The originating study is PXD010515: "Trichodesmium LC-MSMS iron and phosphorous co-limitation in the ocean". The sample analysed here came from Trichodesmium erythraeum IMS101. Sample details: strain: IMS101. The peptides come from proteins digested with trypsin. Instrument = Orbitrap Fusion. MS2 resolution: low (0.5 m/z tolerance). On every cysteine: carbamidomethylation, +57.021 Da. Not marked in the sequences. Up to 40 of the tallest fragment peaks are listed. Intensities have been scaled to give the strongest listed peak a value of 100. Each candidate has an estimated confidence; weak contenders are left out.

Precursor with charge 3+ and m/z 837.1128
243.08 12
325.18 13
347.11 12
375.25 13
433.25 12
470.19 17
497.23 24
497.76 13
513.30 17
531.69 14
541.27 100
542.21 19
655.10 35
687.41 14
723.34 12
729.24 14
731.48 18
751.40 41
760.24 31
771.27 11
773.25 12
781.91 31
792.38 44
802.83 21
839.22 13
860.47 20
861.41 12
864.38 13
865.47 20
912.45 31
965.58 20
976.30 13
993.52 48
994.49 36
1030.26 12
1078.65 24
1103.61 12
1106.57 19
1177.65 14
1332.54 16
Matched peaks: 375.25 y3, 433.25 b8++, 470.19 b4, 497.23 b9++, 513.30 a5, 541.27 b5, 542.21 b5 isotope, 731.48 y7, 751.40 b7, 860.47 y8, 861.41 y8 isotope, 865.47 b8, 993.52 b9, 994.49 b9 isotope, 1078.65 a10, 1103.61 y11, 1106.57 b10, 1177.65 b11, 1332.54 y13
Top hit: RALEAPLNQIANN[Deamidated]SGVEGSVIVEK
Posterior probability: 55%
Lower-ranked matches: RALEAPLNQIAN[Deamidated]NSGVEGSVIVEK (35%)
These differ only in where the modification sits.
Measured neutral mass: 2508.317 Da